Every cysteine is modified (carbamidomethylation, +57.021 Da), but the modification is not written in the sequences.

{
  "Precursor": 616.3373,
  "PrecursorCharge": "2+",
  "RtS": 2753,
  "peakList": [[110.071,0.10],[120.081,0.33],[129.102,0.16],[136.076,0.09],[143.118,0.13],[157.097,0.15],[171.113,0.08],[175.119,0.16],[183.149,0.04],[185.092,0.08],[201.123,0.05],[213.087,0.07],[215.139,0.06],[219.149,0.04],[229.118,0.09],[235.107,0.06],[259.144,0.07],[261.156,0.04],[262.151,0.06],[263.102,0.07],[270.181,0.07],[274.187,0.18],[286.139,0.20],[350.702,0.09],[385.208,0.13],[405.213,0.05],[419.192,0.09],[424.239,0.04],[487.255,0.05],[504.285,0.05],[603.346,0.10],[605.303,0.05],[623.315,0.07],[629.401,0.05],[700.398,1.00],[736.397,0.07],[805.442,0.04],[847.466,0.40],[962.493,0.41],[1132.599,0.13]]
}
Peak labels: y1 175.119, y2 274.187, y5 603.346, y6 700.398, y6++ 350.702, y7 847.466, y7++ 424.239, y8 962.493, y10 1132.599, b2 157.097, b3 270.181, b4 385.208, a2 129.102, internal GI-CO 143.118, internal GI 171.113, internal PS 185.092, internal SI 201.123, internal ID 229.118, internal DF-CO 235.107, internal DF 263.102, internal GID 286.139, immonium F 120.081
Proposed sequence: VGIDFPSIEVR - confident
Theoretical neutral mass: 1230.6608 Da
Precursor mass error: -0.6 ppm
Matched intensity: 79%
Cleavages seen: 8 of 10
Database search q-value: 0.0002

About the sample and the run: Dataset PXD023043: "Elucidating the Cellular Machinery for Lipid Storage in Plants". Derived from Nicotiana benthamiana. The study searches for proteins that interact with lipid droplet biogenesis factors in plants. GFP-tagged Arabidopsis LDIP and SEIPIN1 (with or without co-expressed LEC2) or free GFP were transiently expressed in Nicotiana benthamiana leaves and captured on GFP-Trap beads, and co-purified proteins were identified by mass spectrometry. For digestion, trypsin was used. The data come from Q Exactive.